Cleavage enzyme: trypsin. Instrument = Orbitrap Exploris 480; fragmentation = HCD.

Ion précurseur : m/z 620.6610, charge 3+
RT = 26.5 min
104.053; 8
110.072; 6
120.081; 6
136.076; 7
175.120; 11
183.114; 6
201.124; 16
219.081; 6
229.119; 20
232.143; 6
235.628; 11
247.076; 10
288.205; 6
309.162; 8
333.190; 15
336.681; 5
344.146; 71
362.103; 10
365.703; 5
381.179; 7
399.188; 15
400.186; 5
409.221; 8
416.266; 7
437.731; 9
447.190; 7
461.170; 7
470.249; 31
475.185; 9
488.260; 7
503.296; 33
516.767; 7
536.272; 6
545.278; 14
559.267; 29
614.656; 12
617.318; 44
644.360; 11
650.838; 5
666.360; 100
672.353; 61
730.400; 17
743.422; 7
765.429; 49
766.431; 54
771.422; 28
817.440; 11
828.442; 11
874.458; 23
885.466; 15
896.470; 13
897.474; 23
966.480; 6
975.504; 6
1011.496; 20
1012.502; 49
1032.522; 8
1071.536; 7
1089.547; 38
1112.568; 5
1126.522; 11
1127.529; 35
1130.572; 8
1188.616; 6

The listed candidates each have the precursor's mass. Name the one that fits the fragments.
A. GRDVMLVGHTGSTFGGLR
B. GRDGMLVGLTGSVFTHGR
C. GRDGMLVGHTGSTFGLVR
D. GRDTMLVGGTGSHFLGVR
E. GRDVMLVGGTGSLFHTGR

The answer is E.

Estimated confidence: 99%
Interpreted peaks: 104.053 = immonium M; 110.072 = immonium H; 120.081 = immonium F; 175.120 = y1; 183.114 = int. SL-H2O; 201.124 = int. SL; 232.143 = y2; 235.628 = y4++; 309.162 = y5++; 333.190 = y3; 336.681 = b6++; 365.703 = y6++; 409.221 = y7++; 437.731 = y8++; 470.249 = y4; 488.260 = y9++; 516.767 = y10++; 536.272 = y11-H2O++; 545.278 = y11++; 559.267 = b5; 614.656 = prec-H2O+++; 617.318 = y5; 644.360 = a6; 672.353 = b6; 730.400 = y6; 743.422 = a7; 771.422 = b7; 817.440 = y7; 828.442 = b8; 874.458 = y8; 885.466 = b9; 975.504 = y9; 1032.522 = y10; 1071.536 = y11-H2O; 1089.547 = y11; 1130.572 = b12; 1188.616 = y12
Another precursor seems to contribute: LDDMVYSQLR (2+), giving 229.119 = b2; 288.205 = y2; 344.146 = b3; 416.266 = y3; 475.185 = b4; 503.296 = y4; 666.360 = y5; 765.429 = y6; 896.470 = y7; 1011.496 = y8; 1126.522 = y9